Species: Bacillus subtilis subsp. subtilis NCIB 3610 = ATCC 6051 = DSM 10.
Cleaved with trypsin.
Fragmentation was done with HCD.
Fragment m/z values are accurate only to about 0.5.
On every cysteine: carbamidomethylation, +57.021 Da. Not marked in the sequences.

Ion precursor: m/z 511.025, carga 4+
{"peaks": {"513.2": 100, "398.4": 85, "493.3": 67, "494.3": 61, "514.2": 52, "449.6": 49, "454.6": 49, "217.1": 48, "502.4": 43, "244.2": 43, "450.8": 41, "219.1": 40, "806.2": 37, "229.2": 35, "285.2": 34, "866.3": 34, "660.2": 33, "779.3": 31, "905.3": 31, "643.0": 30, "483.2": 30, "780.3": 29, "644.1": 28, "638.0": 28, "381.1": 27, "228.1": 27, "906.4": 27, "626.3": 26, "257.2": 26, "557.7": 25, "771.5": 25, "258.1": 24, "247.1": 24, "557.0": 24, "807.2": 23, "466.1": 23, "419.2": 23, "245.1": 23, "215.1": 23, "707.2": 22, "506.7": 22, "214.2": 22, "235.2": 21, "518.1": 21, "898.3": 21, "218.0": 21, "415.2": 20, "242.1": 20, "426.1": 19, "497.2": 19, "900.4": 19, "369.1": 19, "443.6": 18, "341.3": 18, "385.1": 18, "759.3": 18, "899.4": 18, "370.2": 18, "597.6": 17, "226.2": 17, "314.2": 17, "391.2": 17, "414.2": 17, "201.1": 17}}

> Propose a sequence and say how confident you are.
QILQNAVHVAHAVGNNMPK
Certainty: firm

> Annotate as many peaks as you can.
[(244.2, "y(2)"), (660.2, "y(6)"), (759.3, "y(7)"), (638.0, "y(12) 2+"), (900.4, "y(17) 2+"), (242.1, "b(2)"), (483.2, "b(4)"), (502.4, "b(9) 2+"), (226.2, "y(2)-H2O"), (214.2, "a(2)"), (506.7, "precursor-H2O 4+")]

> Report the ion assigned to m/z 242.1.
Ion: b(2). m/z: 242.1. Corresponds to the first 2 residues (QI), charge 1+.